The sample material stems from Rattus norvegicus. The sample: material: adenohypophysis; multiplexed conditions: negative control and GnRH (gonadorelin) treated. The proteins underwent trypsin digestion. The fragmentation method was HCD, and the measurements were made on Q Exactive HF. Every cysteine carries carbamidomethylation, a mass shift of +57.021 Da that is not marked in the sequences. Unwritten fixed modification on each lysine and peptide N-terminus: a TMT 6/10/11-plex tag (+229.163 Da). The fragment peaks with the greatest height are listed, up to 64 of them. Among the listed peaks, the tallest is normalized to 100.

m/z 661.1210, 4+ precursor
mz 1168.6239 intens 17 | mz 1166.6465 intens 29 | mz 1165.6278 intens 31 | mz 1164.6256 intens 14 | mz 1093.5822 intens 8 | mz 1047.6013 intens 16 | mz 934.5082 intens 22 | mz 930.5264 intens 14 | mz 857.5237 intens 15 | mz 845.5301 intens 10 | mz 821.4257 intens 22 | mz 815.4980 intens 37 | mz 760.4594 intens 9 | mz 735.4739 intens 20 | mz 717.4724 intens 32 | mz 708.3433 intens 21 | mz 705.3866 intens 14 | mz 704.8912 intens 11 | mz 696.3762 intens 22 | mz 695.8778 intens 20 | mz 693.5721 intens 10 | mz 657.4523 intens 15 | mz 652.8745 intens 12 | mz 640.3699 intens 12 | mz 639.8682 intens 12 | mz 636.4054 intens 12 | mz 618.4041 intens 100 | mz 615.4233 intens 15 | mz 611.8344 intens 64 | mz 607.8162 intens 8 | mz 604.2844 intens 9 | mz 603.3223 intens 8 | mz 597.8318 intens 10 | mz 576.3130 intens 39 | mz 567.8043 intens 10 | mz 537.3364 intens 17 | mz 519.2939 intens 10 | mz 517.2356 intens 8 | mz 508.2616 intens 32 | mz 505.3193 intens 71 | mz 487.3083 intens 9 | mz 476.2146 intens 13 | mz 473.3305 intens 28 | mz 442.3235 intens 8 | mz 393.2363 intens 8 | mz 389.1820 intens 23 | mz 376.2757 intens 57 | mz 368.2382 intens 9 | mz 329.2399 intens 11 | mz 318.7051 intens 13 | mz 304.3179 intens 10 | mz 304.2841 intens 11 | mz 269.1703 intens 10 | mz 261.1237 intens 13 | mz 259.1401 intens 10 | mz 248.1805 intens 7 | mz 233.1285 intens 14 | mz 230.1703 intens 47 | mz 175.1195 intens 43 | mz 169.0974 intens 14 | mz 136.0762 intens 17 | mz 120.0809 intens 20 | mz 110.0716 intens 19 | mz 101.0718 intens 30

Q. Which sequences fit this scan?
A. LGHVVMGNNAVSPYQQVIEK, 99%

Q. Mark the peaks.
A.
y3	618.4041
y2	505.3193
b10++	611.8344
y1	376.2757
whole tag	230.1703
b9++	576.3130
y4	717.4724
imm(Q)	101.0718
int(PYQ)	389.1820
b12-NH3++	696.3762
b12-H2O++	695.8778
b5	735.4739
imm(H)	110.0716
b3	537.3364
imm(Y)	136.0762
int(PY-CO)	233.1285
b12++ isotope	705.3866
int(PY)	261.1237
int(SPYQ)	476.2146
b4++	318.7051
b4	636.4054
b12++	704.8912
b9-NH3++	567.8043
b8++	519.2939
b3++	269.1703
y5	845.5301
b5++	368.2382
y2-H2O	487.3083
b10-NH3++	603.3223
Probable co-eluting peptide: YDAEILLTR, charge 2, m/z 661.88; its peaks: y1 175.1195, b2 508.2616, y5 615.4233, b4 708.3433, y7 815.4980, b5 821.4257, y8 930.5264, b6 934.5082, b7 1047.6013